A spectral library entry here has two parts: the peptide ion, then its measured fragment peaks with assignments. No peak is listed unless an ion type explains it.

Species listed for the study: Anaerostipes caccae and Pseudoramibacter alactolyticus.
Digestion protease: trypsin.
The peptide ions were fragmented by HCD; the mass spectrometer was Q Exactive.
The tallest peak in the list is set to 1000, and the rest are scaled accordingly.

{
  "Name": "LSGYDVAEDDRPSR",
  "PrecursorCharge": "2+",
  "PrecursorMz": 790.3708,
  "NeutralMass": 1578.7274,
  "m_z": [136.0744, 143.1165, 171.1112, 173.1268, 175.1189, 240.1317, 336.1167, 359.2030, 423.1502, 473.2218, 515.3046, 522.7569, 536.2336, 580.2709, 613.3036, 630.3304, 635.3005, 690.3055, 728.3284, 733.8281, 745.3554, 781.3626, 857.3657, 874.3890, 928.4074, 945.4281, 950.4006, 1027.4650, 1065.4266, 1142.4916, 1221.5166, 1362.6034],
  "height": [141, 115, 113, 115, 209, 114, 137, 555, 263, 116, 669, 1000, 196, 101, 145, 549, 89, 173, 154, 261, 102, 414, 89, 96, 410, 151, 153, 133, 89, 126, 163, 93],
  "ion": ["immonium Y", "internal-VA-CO", "internal-VA", "a2", "y1", "b3-H2O", "internal-GYD", "y3", "internal-SGYD", "y8²⁺", "y4", "y9²⁺", "b5", "y10²⁺", "y5-NH3", "y5", "b6", "y12²⁺", "y6-NH3", "y13²⁺", "y6", "p-H2O²⁺", "y7-NH3", "y7", "y8-NH3", "y8", "b9", "y9-NH3", "b10", "y10-NH3", "b11", "y12-NH3"]
}
ID confidence: near certain

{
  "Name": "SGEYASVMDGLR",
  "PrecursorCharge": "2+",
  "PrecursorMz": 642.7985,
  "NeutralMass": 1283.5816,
  "m_z": [102.0554, 136.0756, 145.0611, 175.1189, 274.1031, 345.2249, 460.2486, 591.2870, 690.3611, 777.3926, 848.4312],
  "height": [617, 1000, 368, 473, 813, 692, 212, 513, 164, 728, 923],
  "ion": ["immonium E", "immonium Y", "b2", "y1", "b3", "y3", "y4", "y5", "y6", "y7", "y8"]
}
ID confidence: near certain

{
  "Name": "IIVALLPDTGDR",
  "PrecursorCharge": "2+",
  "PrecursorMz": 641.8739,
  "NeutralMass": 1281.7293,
  "m_z": [143.1176, 157.1334, 171.1127, 175.1188, 185.1285, 185.1646, 199.1804, 211.1438, 213.1592, 227.1749, 284.1970, 298.2125, 326.2440, 369.2850, 397.2791, 448.2140, 510.3607, 660.2933, 773.3781, 886.4577, 957.4976, 1056.5664],
  "height": [130, 151, 161, 285, 190, 109, 772, 75, 93, 778, 346, 97, 210, 117, 302, 500, 164, 1000, 381, 314, 561, 557],
  "ion": ["internal-VA-CO", "internal-AL-CO", "internal-VA", "y1", "internal-AL", "internal-IV-CO", "a2", "internal-LP", "internal-IV", "b2", "internal-IVA", "internal-ALL", "b3", "a4", "b4", "y4", "b5", "y6", "y7", "y8", "y9", "y10"]
}
ID confidence: near certain

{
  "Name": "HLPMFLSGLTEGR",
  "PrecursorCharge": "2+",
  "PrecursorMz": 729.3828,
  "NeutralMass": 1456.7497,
  "m_z": [104.0531, 110.0714, 120.0809, 175.1190, 201.1051, 223.1550, 229.0999, 232.1400, 251.1497, 376.1669, 604.8060, 632.3283, 719.3704, 832.4534, 979.5198, 1110.5500, 1207.6127, 1320.6996],
  "height": [18, 250, 59, 24, 26, 674, 30, 34, 586, 25, 22, 32, 60, 52, 69, 21, 1000, 40],
  "ion": ["immonium M", "immonium H", "immonium F", "y1", "internal-PM-CO", "a2", "internal-PM", "y2", "b2", "internal-PMF", "b11-H2O²⁺", "y6", "y7", "y8", "y9", "y10", "y11", "y12"]
}
ID confidence: near certain